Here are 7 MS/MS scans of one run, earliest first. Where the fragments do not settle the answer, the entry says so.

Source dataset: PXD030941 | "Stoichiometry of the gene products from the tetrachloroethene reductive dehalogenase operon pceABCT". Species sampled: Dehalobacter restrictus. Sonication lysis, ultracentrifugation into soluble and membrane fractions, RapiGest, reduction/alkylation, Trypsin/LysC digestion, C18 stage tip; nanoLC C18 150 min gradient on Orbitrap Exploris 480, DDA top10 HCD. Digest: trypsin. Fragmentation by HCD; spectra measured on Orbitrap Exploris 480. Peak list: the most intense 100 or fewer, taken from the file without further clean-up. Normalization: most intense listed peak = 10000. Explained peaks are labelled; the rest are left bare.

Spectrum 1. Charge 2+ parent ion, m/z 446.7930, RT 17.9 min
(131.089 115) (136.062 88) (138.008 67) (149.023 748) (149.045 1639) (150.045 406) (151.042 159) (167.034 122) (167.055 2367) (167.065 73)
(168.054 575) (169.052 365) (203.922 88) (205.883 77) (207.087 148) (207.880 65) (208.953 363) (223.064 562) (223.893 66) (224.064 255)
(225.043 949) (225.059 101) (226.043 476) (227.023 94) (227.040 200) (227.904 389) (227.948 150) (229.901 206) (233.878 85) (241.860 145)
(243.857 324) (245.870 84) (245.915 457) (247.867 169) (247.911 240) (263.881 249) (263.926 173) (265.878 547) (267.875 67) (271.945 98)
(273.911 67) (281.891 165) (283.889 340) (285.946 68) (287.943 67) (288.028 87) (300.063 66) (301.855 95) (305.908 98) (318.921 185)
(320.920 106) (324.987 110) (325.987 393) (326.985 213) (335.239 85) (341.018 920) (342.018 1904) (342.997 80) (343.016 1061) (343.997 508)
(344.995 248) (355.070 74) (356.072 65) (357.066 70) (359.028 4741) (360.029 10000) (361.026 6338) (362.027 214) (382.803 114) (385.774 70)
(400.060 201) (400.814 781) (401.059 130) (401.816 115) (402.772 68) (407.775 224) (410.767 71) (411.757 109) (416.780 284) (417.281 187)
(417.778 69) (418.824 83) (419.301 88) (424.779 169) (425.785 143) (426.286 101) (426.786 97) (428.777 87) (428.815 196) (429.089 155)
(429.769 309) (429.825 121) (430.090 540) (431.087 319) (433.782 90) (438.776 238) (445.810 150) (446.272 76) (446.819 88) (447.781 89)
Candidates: unknown
Measured neutral mass: 891.571 Da

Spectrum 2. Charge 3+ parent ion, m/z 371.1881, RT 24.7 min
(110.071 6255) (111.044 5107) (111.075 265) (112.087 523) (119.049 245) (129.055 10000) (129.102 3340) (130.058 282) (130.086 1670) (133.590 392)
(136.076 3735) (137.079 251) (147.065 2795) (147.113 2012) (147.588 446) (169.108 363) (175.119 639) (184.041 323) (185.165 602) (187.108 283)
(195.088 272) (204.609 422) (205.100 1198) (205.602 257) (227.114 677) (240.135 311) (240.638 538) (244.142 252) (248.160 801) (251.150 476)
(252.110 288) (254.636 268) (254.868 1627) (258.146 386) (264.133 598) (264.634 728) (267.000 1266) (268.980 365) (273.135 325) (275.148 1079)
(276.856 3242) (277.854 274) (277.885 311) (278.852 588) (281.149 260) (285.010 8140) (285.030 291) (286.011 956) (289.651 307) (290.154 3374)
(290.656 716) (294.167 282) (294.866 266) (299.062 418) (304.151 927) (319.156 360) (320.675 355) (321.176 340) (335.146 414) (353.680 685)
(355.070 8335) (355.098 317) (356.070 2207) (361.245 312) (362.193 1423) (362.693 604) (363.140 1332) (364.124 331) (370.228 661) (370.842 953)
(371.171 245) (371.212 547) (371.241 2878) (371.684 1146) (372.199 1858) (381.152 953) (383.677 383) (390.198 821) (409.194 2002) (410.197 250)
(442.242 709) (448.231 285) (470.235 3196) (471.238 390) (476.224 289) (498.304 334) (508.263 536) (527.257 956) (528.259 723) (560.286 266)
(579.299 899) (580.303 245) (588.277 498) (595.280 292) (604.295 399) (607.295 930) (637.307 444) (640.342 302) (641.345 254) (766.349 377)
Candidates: not identified
Measured neutral mass: 1110.542 Da

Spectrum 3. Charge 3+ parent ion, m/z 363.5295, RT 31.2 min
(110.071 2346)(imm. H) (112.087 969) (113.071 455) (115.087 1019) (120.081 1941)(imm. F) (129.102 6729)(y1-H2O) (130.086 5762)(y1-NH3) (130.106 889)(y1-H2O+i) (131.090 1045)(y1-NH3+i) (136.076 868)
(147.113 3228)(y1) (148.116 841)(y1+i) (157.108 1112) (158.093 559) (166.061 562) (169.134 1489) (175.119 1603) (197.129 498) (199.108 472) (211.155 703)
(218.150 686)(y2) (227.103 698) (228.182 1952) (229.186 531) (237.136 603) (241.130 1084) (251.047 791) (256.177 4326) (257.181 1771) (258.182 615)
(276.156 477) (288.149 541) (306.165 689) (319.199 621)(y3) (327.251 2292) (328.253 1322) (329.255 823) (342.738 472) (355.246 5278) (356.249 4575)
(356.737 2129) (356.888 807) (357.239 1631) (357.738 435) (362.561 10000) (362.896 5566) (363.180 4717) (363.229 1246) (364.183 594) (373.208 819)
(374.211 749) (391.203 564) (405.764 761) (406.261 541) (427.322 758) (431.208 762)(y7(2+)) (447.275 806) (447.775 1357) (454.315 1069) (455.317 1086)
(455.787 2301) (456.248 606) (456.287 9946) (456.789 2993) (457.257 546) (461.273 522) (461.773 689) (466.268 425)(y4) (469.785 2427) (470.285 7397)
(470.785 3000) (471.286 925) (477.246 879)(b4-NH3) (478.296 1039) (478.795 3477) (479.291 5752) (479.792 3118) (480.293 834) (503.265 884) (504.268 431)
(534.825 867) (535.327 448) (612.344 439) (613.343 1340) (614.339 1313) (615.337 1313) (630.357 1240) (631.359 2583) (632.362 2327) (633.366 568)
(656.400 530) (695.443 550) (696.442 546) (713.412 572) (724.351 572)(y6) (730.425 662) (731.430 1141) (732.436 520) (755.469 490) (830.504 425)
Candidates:
- KVHEEFTAK	85%
- another sequence or form	15%
Precursor error: +0.4 ppm | Bonds covered: 6 of 8 | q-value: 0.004 | Source protein: Aldo/keto reductase (GQ588_03510, A0A857DES9) | Measured neutral mass: 1087.567 Da | Order not shown by the fragments: K1-V2

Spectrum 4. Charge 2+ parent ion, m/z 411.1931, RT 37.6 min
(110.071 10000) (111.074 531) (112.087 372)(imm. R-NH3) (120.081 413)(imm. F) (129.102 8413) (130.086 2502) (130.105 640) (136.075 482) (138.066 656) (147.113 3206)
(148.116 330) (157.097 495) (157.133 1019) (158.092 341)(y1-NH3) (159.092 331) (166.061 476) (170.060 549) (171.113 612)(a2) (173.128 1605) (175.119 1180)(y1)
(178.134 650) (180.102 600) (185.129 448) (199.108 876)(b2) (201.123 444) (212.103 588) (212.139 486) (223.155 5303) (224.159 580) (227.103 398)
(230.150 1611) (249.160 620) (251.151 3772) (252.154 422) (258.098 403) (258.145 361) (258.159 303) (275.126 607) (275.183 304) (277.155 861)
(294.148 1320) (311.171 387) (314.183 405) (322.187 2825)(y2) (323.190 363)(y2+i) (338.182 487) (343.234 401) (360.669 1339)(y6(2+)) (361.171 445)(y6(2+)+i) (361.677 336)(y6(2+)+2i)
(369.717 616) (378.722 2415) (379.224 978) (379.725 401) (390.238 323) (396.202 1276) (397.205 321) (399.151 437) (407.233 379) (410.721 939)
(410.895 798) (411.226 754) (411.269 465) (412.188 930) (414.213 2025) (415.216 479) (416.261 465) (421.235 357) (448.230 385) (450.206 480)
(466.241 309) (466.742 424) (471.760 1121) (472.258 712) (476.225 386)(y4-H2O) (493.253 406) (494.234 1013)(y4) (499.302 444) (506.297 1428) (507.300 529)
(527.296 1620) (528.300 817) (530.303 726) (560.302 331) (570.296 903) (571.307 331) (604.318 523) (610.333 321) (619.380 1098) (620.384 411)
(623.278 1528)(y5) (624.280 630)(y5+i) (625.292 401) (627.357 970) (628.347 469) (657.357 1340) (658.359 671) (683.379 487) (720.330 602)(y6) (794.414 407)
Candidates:
- TPEGDFR	70%
- another sequence or form	30%
Measured neutral mass: 820.372 Da

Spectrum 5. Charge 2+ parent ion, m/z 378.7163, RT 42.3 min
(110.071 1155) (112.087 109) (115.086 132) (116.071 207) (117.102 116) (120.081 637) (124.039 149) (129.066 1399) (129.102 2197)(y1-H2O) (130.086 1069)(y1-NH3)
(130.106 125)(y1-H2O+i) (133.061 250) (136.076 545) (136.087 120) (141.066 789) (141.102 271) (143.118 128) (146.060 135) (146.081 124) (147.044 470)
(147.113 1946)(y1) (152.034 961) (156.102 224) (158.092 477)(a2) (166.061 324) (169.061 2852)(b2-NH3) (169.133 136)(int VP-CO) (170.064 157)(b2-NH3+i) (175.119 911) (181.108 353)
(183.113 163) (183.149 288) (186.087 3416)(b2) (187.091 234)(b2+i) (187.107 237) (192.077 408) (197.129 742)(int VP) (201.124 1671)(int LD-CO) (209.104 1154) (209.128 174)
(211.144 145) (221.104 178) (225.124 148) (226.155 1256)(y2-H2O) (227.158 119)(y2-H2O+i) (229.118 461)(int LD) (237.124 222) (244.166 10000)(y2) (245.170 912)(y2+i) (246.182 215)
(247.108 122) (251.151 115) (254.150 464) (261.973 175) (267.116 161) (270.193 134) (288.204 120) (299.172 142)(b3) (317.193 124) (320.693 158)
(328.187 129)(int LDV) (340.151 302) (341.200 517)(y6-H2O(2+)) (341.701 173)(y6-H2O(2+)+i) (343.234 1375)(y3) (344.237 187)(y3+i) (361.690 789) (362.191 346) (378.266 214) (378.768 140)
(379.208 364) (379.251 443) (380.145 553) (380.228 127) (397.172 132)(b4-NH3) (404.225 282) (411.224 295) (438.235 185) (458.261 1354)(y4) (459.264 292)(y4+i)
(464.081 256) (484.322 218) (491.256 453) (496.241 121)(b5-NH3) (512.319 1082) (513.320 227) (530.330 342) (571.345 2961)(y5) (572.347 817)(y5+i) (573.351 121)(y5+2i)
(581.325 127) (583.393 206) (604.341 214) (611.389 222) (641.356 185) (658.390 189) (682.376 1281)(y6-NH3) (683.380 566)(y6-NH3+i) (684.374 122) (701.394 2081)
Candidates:
- GQLDVPK	85%
- another sequence or form	15%
Precursor error: +0.4 ppm | Bonds covered: 5 of 6 | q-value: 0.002 | Source protein: Probable transcriptional regulatory protein GQ588_09005 (GQ588_09005, A0A857DJT9) | Measured neutral mass: 755.418 Da | Order not shown by the fragments: G1-Q2

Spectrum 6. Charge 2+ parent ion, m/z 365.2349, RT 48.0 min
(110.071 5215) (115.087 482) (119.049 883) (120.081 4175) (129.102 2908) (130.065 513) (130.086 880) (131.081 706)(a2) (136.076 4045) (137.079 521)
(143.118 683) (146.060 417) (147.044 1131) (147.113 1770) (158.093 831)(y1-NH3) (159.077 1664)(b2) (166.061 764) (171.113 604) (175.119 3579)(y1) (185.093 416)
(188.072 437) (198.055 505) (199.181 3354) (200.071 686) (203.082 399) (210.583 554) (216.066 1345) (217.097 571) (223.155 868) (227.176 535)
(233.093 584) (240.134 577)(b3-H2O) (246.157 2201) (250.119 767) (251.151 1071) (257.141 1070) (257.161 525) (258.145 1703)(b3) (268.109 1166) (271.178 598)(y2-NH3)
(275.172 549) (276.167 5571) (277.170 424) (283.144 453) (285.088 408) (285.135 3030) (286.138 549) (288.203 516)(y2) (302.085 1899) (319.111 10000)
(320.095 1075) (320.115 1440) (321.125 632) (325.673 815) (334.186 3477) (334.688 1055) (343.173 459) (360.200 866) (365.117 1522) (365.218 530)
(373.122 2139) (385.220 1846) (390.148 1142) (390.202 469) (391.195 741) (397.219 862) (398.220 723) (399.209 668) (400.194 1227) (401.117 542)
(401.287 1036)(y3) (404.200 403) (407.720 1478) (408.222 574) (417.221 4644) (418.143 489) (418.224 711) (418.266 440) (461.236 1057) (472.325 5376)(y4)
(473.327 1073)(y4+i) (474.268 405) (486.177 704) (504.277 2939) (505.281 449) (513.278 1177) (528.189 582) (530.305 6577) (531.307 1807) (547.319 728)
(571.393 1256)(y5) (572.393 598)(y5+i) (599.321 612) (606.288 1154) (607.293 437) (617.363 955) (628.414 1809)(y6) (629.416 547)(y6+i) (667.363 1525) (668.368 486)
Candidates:
- TGVAIIR	90%
Precursor error: +1.1 ppm | Bonds covered: 6 of 6 | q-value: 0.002 | Source protein: Chaperonin GroEL (groL, A0A857DKG4) | Measured neutral mass: 728.455 Da | Order not shown by the fragments: none

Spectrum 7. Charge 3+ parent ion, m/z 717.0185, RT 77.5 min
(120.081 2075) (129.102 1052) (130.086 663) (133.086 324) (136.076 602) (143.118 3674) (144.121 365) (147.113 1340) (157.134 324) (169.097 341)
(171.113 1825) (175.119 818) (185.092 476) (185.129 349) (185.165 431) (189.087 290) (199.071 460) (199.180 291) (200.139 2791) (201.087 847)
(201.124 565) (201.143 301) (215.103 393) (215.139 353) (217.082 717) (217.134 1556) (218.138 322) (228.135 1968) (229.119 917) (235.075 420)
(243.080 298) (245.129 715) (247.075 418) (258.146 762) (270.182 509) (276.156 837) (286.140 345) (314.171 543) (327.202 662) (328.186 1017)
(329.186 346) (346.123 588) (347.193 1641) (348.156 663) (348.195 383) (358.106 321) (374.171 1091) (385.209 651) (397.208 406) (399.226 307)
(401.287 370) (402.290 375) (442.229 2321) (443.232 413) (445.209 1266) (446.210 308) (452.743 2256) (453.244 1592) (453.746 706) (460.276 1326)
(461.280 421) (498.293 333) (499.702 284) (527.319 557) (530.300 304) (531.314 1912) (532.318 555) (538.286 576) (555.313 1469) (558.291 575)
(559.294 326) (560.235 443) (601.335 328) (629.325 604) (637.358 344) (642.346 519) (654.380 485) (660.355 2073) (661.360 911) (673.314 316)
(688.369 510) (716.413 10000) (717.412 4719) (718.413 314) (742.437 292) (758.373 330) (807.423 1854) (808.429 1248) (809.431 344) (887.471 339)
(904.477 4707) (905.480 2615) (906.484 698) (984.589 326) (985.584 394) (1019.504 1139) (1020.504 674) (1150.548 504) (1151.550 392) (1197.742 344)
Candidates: none found
Measured neutral mass: 2148.034 Da